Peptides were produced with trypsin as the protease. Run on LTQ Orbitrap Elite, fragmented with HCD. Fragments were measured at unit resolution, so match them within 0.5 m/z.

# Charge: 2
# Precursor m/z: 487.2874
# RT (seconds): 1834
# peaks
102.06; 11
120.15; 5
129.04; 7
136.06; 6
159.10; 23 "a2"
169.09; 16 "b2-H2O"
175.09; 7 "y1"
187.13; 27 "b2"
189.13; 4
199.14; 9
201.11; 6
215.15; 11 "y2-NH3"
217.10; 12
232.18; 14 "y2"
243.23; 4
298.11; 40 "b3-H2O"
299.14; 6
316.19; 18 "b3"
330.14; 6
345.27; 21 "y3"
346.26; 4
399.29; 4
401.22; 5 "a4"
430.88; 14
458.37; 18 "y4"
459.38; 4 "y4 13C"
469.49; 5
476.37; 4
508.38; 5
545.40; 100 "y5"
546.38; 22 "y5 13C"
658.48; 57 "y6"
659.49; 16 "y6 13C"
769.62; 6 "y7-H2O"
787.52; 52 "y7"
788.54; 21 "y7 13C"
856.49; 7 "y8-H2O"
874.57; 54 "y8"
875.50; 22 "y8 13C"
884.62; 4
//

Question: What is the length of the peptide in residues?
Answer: 9 residues in total.

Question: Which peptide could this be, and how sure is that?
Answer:
  VSEISILGR - confident, 99%

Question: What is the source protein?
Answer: DNA gyrase subunit A (gyrA, B8I2A6, Ruminiclostridium cellulolyticum), residues 782 to 790.

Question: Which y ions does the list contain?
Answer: y1, y2, y3, y4, y5, y6, y7 and y8.

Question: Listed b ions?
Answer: b2 and b3.